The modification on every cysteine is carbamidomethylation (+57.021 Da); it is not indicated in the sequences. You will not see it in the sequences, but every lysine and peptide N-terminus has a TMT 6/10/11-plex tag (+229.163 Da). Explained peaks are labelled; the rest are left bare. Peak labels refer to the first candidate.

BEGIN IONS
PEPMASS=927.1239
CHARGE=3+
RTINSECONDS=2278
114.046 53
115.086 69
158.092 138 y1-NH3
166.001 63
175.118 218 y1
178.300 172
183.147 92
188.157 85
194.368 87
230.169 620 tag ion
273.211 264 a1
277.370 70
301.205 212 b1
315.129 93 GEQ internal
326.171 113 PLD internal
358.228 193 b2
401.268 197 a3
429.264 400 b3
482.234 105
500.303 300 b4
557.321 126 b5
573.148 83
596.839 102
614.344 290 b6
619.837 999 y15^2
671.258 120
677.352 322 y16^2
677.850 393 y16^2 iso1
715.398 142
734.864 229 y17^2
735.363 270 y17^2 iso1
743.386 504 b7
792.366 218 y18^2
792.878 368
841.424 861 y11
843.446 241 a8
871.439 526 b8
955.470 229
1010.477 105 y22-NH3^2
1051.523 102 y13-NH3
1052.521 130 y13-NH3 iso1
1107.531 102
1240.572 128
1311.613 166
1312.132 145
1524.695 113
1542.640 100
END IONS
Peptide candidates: {"AGAAGGEQPLDDDDGLARPGGGAAAAGGR": 0.99}
Mods: only the fixed ones; Formula: C110[13C]4H184N37[15N]O43; Bonds covered: 14 of 28; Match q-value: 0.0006; Source protein: Growth arrest-specific protein 1 (Gas1, Q01721); Residues: 271-299

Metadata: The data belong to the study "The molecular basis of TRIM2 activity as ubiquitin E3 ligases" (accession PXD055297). Organisms in this study: Homo sapiens and Mus musculus. Experimental condition: method: TMT isobaric labelling, high pH reversed-phase fractionation, nanoLC-MS/MS DDA; fraction: fraction 3. Enzyme: trypsin. MS2 fragmentation method: HCD.